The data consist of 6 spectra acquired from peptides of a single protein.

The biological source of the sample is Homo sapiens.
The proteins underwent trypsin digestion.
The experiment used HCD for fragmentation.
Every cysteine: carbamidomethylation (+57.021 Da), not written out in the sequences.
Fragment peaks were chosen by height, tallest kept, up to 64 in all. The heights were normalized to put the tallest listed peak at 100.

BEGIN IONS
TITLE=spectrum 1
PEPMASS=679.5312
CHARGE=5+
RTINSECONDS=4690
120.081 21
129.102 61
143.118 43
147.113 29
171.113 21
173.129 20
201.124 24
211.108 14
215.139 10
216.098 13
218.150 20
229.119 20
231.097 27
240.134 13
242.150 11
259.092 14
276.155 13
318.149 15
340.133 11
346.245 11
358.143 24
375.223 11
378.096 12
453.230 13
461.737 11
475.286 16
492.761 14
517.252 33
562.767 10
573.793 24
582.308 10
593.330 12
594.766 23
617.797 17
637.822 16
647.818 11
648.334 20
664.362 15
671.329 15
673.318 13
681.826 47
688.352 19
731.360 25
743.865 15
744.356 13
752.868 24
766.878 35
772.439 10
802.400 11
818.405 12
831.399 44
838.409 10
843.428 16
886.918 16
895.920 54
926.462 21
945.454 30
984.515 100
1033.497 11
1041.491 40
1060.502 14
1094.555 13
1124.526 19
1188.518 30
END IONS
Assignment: KKM(+15.99)DADLSQLQTEVEEAVQECRNAEEKAK
ID confidence: secure, 99%
Close rivals: none close
Explained peaks: {"129.10": "b2++", "143.12": "int(AV-CO)", "147.11": "y1", "171.11": "int(AV)", "201.12": "y2-NH3", "216.10": "int(SQ)", "218.15": "y2", "229.12": "int(DL)", "231.10": "int(TE)", "242.15": "int(QL)", "259.09": "int(EE)", "346.25": "y3", "475.29": "y4", "517.25": "b9++", "573.79": "b10++", "617.80": "y10++", "637.82": "b11++", "673.32": "y11-NH3++", "681.83": "y11++", "688.35": "b12++", "731.36": "y12++", "743.87": "b13-H2O++", "744.36": "b13-NH3++", "752.87": "b13++", "766.88": "y13++", "802.40": "b14++", "818.41": "b7", "831.40": "y14++", "886.92": "y15-H2O++", "895.92": "y15++", "945.45": "y16++", "1033.50": "b9", "1060.50": "y18++", "1124.53": "y19++"}

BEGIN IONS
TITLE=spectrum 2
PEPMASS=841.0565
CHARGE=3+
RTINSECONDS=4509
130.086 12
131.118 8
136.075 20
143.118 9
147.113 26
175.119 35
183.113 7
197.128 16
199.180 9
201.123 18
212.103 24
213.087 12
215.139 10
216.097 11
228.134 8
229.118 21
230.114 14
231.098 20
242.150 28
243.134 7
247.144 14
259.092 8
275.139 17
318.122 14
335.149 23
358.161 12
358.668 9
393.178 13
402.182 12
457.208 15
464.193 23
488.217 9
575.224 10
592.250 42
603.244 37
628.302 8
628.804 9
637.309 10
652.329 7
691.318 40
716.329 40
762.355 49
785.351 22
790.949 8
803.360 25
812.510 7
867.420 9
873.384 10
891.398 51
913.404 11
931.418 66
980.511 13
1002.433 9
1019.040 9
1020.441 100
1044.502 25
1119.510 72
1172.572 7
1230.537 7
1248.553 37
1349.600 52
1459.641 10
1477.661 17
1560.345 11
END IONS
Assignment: (+42.01)-KMDADLSQLQTEVEEAVQECR
ID confidence: secure, 99%
Close rivals: none close
Explained peaks: {"143.12": "a1", "175.12": "y1", "183.11": "int(LS-H2O)", "201.12": "int(LS)", "212.10": "int(QT-H2O)", "213.09": "int(TE-H2O)", "216.10": "int(SQ)", "228.13": "int(VQ)", "229.12": "int(DL)", "230.11": "int(QT)", "231.10": "int(TE)", "242.15": "int(QL)", "259.09": "int(EE)", "318.12": "y2-NH3", "335.15": "y2", "358.16": "int(EVE)", "358.67": "b6++", "393.18": "b7-H2O++", "402.18": "b7++", "457.21": "b8-H2O++", "464.19": "y3", "488.22": "b4", "575.22": "y4-NH3", "592.25": "y4", "603.24": "b5", "628.30": "b11-H2O++", "628.80": "b11-H2O++ 13C", "637.31": "b11++", "691.32": "y5", "716.33": "b6", "762.36": "y6", "785.35": "b7-H2O", "803.36": "b7", "873.38": "y7-H2O", "891.40": "y7", "913.40": "b8-H2O", "931.42": "b8", "1002.43": "y8-H2O", "1020.44": "y8", "1044.50": "b9", "1119.51": "y9", "1230.54": "y10-H2O", "1248.55": "y10", "1349.60": "y11", "1459.64": "y12-H2O", "1477.66": "y12"}

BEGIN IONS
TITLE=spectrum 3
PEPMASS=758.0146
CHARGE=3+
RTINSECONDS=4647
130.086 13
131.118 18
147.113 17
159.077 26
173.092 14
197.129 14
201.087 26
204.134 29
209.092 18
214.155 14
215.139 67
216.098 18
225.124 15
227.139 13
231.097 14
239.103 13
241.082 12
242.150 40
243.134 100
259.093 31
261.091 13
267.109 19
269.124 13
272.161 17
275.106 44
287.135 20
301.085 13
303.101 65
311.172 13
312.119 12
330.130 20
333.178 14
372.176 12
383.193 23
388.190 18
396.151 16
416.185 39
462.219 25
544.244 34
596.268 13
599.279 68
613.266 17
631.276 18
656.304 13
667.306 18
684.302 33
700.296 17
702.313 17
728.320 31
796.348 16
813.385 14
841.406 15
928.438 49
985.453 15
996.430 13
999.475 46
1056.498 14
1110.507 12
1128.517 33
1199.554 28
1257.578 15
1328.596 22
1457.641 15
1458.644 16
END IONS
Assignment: (+42.01)-MELQSALEEAEASLEHEEGK
ID confidence: secure, 99%
Close rivals: none close
Explained peaks: {"130.09": "y1-NH3", "147.11": "y1", "159.08": "int(SA)", "173.09": "int(EA-CO)", "201.09": "int(EA)", "204.13": "y2", "214.16": "int(LQ-CO)", "215.14": "int(EL-CO)", "216.10": "int(QS)", "225.12": "int(EL-H2O)", "231.10": "int(EE-CO)", "241.08": "int(EE-H2O)", "242.15": "int(LQ)", "243.13": "int(EL)", "259.09": "int(EE)", "267.11": "int(EH)", "269.12": "int(QSA-H2O)", "272.16": "int(SAL)", "275.11": "a2", "287.14": "int(QSA)", "303.10": "b2", "312.12": "int(EEA-H2O)", "330.13": "int(EEA)", "333.18": "y3", "372.18": "int(LEE)", "388.19": "a3", "396.15": "int(EHE)", "416.19": "b3", "462.22": "y4", "544.24": "b4", "599.28": "y5", "613.27": "b5-H2O", "631.28": "b5", "684.30": "b6-H2O", "702.31": "b6", "728.32": "y6", "841.41": "y7", "928.44": "y8", "999.48": "y9", "1110.51": "y10-H2O", "1128.52": "y10", "1199.55": "y11", "1328.60": "y12", "1457.64": "y13", "1458.64": "y13 13C"}

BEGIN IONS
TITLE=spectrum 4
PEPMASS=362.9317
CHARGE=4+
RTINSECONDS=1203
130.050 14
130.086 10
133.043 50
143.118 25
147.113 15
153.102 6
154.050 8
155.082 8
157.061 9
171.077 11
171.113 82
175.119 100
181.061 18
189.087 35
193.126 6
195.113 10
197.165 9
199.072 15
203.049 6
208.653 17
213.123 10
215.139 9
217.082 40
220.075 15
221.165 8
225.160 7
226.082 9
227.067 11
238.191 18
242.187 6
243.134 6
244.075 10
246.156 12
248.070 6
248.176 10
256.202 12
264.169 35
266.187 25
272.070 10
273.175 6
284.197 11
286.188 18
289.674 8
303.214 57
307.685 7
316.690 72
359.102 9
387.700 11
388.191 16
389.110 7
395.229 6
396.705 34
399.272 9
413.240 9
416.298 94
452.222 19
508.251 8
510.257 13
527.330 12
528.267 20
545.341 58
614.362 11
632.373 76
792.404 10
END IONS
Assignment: (+42.01)-KLEDECSELKR
ID confidence: secure, 99%
Close rivals: none close
Explained peaks: {"133.04": "immonium C(cam)", "143.12": "a1", "171.11": "b1", "175.12": "y1", "189.09": "int(SE-CO)", "199.07": "int(SE-H2O)", "208.65": "y3++", "215.14": "int(LE-CO)", "217.08": "int(SE)", "220.08": "int(CS-CO)", "242.19": "int(LK)", "243.13": "int(LE)", "248.07": "int(CS)", "256.20": "a2", "264.17": "y4-H2O++", "266.19": "b2-H2O", "273.18": "y4++", "284.20": "b2", "286.19": "y2-NH3", "303.21": "y2", "307.69": "y5-H2O++", "316.69": "y5++", "387.70": "y6-H2O++", "388.19": "y6-NH3++", "395.23": "b3-H2O", "396.71": "y6++", "399.27": "y3-NH3", "413.24": "b3", "416.30": "y3", "452.22": "y7-H2O++", "510.26": "b4-H2O", "527.33": "y4-H2O", "528.27": "b4", "545.34": "y4", "614.36": "y5-H2O", "632.37": "y5", "792.40": "y6"}

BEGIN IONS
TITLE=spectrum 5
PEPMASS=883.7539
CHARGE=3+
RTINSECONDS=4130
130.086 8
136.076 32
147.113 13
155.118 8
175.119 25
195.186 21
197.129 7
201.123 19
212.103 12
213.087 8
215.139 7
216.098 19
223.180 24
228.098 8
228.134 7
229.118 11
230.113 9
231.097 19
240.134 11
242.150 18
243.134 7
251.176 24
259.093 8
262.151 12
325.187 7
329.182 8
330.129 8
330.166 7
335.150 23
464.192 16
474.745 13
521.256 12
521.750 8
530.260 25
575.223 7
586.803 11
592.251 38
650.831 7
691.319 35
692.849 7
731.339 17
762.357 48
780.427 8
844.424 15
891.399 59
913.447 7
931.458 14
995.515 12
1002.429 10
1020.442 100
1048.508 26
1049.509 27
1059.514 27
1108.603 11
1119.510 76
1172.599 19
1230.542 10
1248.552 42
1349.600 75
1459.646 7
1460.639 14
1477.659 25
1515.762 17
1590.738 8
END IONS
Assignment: (+42.01)-KKMDADLSQLQTEVEEAVQECR
ID confidence: probable, 95%
Close rivals: none close
Explained peaks: {"175.12": "y1", "201.12": "int(LS)", "212.10": "int(QT-H2O)", "213.09": "int(TE-H2O)", "216.10": "int(SQ)", "228.13": "int(VQ)", "229.12": "int(DL)", "230.11": "int(QT)", "231.10": "int(TE)", "242.15": "int(QL)", "259.09": "int(EE)", "329.18": "int(LSQ)", "330.13": "int(EEA)", "330.17": "int(TEV)", "335.15": "y2", "464.19": "y3", "521.26": "b9-H2O++", "521.75": "b9-NH3++", "530.26": "b9++", "575.22": "y4-NH3", "586.80": "b10++", "592.25": "y4", "650.83": "b11++", "691.32": "y5", "692.85": "b12-NH3++", "731.34": "b6", "762.36": "y6", "844.42": "b7", "891.40": "y7", "913.45": "b8-H2O", "931.46": "b8", "1002.43": "y8-H2O", "1020.44": "y8", "1059.51": "b9", "1119.51": "y9", "1172.60": "b10", "1230.54": "y10-H2O", "1248.55": "y10", "1349.60": "y11", "1459.65": "y12-H2O", "1460.64": "y12-NH3", "1477.66": "y12", "1590.74": "y13"}

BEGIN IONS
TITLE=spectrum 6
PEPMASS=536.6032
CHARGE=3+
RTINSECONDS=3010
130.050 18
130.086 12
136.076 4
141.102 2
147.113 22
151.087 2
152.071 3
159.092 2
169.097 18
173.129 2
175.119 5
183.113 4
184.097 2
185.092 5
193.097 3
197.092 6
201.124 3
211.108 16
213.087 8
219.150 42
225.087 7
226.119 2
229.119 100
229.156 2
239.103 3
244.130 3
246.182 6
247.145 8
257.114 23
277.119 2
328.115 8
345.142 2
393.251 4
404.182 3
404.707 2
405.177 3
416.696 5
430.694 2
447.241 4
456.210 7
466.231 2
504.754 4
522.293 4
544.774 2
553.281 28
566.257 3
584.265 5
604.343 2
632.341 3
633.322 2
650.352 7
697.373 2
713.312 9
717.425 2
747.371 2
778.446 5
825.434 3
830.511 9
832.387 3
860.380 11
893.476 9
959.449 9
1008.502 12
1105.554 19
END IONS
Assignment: (+42.01)-DVFVPDDKQEFVK
ID confidence: secure, 99%
Close rivals: none close
Explained peaks: {"130.05": "a1", "130.09": "y1-NH3", "147.11": "y1", "185.09": "int(PD-CO)", "213.09": "int(PD)", "219.15": "int(VF-CO)", "229.12": "a2", "229.16": "y2-NH3", "239.10": "b2-H2O", "244.13": "int(DK)", "246.18": "y2", "247.15": "int(VF)", "257.11": "b2", "277.12": "int(EF)", "328.12": "int(PDD)", "393.25": "y3", "404.18": "b3", "405.18": "int(QEF)", "447.24": "y7++", "456.21": "int(PDDK)", "504.75": "y8++", "522.29": "y4", "553.28": "y9++", "584.27": "int(PDDKQ)", "632.34": "y5-H2O", "633.32": "y5-NH3", "650.35": "y5", "713.31": "int(PDDKQE)", "778.45": "y6", "893.48": "y7", "1008.50": "y8", "1105.55": "y9"}

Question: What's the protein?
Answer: Myosin-7 (MYH7, P12883).